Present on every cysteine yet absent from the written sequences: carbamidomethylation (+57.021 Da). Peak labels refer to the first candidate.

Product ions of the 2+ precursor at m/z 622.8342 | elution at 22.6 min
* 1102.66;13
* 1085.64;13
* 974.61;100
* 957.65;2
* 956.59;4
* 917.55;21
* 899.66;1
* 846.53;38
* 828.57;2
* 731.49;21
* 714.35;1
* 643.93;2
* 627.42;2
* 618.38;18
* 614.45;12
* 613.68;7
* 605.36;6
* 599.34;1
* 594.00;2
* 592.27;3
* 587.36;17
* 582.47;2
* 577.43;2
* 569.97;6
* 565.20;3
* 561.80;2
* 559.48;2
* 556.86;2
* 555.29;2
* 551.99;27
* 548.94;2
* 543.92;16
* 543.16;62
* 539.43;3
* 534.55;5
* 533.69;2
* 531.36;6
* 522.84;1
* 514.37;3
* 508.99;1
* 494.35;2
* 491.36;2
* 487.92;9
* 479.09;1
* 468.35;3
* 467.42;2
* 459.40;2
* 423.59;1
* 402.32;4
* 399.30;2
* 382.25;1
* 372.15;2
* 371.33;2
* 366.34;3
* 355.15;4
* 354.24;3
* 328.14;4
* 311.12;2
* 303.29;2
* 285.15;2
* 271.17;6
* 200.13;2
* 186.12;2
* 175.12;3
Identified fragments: 175.12 (y1), 271.17 (b3), 285.15 (y2-H2O), 303.29 (y2), 328.14 (b4), 366.34 (y6++), 371.33 (a5), 382.25 (b5-NH3), 399.30 (b5), 402.32 (y3), 487.92 (y9++), 531.36 (y4), 543.16 (y10-H2O++), 551.99 (y10++), 587.36 (y11++), 618.38 (y5), 627.42 (b7), 714.35 (b8), 731.49 (y6), 828.57 (y7-H2O), 846.53 (y7), 917.55 (y8), 956.59 (y9-H2O), 957.65 (y9-H2O isotope), 974.61 (y9), 1085.64 (y10-NH3), 1102.66 (y10)
Match: AAQGADLSEVKR, 0.99
Monoisotopic mass: 1243.6521 Da
Observed mass: 1243.654 Da
Residues whose order the peaks leave open: none

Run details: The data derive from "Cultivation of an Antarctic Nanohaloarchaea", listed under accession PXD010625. Sample conditions: run type: fraction series; organism: Candidatus Nanohaloarchaeum antarcticus with Halorubrum lacusprofundi (enrichment co-culture); material: cells (whole cell protein extract); extract: SDS-PAGE gel slice, in-gel trypsin digest; fraction: gel slice 175-315 kDa. enzyme=trypsin. Data acquired on Orbitrap Fusion Lumos. MS2 resolution: low (0.5 m/z tolerance).